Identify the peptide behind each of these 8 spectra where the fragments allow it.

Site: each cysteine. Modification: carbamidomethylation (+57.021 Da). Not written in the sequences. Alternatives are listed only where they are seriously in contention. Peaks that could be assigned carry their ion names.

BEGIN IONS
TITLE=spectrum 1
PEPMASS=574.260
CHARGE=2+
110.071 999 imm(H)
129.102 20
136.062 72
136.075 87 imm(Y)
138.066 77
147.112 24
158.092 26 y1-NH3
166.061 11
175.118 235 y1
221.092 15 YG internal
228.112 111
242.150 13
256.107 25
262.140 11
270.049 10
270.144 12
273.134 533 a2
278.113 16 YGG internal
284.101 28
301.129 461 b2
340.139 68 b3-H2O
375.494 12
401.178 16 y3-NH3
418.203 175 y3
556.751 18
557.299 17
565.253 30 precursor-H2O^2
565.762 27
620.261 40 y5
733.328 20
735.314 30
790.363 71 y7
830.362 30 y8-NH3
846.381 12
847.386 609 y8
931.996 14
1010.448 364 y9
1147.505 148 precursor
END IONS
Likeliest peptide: HYGGLSDQDR, probability 99%

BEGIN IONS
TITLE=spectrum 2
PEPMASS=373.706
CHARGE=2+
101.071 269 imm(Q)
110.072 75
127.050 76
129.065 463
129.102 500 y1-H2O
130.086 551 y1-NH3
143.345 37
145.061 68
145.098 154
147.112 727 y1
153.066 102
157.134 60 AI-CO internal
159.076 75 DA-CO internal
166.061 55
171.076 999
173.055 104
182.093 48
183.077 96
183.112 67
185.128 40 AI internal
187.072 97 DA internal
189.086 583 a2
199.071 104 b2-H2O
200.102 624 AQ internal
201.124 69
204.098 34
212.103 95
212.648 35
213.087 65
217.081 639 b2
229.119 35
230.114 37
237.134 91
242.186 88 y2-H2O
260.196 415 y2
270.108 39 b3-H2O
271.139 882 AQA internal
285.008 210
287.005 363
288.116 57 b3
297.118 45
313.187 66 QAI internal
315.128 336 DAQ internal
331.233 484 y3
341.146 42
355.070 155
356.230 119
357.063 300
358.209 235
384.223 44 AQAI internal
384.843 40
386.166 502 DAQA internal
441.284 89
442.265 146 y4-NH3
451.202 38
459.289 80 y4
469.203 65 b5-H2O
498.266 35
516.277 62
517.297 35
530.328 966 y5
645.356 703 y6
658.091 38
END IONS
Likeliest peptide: TDAQAIK, probability 99%

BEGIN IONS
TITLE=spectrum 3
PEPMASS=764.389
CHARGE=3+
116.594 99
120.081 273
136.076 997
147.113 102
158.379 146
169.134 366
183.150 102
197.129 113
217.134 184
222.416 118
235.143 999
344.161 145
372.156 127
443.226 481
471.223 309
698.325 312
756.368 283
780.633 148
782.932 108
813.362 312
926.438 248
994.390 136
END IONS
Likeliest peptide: no confident match

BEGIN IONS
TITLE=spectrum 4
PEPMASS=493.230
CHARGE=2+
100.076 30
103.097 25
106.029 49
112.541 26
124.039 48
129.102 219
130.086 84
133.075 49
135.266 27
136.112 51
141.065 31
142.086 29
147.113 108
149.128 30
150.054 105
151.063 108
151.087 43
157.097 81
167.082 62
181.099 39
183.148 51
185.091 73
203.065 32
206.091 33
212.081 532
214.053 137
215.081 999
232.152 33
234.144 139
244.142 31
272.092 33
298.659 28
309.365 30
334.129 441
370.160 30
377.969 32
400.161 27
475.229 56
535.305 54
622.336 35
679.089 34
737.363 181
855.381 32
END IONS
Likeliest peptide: not identified

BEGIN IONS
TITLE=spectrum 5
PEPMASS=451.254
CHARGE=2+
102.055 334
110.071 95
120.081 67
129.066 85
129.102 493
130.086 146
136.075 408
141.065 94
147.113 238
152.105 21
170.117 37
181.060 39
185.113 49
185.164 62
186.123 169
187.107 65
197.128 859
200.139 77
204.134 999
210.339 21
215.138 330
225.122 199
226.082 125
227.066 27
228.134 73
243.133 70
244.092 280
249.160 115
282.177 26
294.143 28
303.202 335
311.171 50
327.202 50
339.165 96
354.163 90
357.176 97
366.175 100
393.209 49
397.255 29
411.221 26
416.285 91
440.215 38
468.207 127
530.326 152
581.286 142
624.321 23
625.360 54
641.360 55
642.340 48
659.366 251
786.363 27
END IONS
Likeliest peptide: no confident match

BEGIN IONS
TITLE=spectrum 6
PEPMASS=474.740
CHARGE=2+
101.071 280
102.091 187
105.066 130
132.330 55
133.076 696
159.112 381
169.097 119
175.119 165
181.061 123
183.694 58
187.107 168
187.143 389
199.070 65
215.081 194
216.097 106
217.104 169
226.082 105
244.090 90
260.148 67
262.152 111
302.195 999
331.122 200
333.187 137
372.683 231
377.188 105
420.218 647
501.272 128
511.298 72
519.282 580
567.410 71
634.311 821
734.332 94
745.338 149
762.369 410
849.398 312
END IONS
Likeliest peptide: no confident match

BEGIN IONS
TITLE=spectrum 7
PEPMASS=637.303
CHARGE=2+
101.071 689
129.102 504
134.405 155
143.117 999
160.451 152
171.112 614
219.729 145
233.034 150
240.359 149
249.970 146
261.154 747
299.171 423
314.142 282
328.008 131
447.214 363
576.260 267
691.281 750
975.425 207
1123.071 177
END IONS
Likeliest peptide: unassigned

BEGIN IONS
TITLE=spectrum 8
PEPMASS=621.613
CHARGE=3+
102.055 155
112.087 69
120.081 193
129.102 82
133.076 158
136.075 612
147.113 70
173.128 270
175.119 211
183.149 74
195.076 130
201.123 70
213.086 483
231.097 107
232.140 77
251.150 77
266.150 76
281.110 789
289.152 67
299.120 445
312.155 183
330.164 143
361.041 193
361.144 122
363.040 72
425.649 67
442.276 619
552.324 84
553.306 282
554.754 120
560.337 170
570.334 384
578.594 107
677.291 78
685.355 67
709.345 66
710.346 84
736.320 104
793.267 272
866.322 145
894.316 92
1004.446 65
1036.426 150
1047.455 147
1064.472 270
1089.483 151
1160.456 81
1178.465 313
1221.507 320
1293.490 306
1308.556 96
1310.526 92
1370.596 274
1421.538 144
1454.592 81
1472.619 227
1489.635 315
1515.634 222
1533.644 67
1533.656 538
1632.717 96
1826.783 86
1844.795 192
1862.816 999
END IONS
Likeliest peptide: not identified

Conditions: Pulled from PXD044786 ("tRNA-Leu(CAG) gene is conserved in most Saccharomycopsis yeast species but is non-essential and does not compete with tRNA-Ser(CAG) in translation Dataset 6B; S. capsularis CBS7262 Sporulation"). This sample is of Saccharomycopsis capsularis origin. Enzymatic digestion was performed using trypsin. Mass spectrometer used: Q Exactive. Fragment m/z values are singly charged equivalents where a charge could be assigned, and as recorded otherwise.